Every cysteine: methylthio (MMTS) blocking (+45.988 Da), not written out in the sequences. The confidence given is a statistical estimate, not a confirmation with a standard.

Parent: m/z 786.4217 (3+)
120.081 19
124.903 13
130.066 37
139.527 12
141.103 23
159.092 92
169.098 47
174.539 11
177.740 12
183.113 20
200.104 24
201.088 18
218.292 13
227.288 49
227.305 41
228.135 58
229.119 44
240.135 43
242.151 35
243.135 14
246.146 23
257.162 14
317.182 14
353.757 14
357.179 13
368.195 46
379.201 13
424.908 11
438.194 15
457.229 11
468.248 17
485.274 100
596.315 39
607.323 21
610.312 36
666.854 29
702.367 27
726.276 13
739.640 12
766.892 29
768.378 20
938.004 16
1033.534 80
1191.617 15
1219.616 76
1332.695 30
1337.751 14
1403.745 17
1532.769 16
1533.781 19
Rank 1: LQVEHPVTEWIAEINLPAAQV
Estimated probability: 99%
PTMs: none
Calculated monoisotopic mass: 2356.2427 Da
Bonds covered: 10 of 20
Termini: one end was not made by the enzyme
Peak annotations: 141.103: PA-CO internal, 159.092: W immonium, 169.098: PA internal, 200.104: AQ internal, 201.088: AE internal, 228.135: y(2)-H2O, 229.119: y(2)-NH3, 240.135: PAA internal, 242.151: b(2), 243.135: EI internal, 246.146: y(2), 317.182: y(3), 357.179: QVE internal, 368.195: PAAQ internal, 468.248: y(5)-NH3, 485.274: y(5), 607.323: b(5), 610.312: b(10)²⁺, 666.854: b(11)²⁺, 702.367: b(12)²⁺, 766.892: b(13)²⁺, 1033.534: b(9), 1191.617: a(10), 1219.616: b(10), 1332.695: b(11), 1403.745: b(12), 1532.769: b(13), 1533.781: b(13) M+1

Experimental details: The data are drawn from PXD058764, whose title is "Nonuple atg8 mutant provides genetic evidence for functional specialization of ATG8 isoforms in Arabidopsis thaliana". Taxonomy: Arabidopsis thaliana. Conditions of this sample: strain: Col-0; material: seedlings, 7-day-old; extract: streptavidin pull-down of biotinylated proteins, on-bead trypsin digest. Peptides were produced with trypsin as the protease. Fragment spectra were generated by HCD and measured on Orbitrap Exploris 480.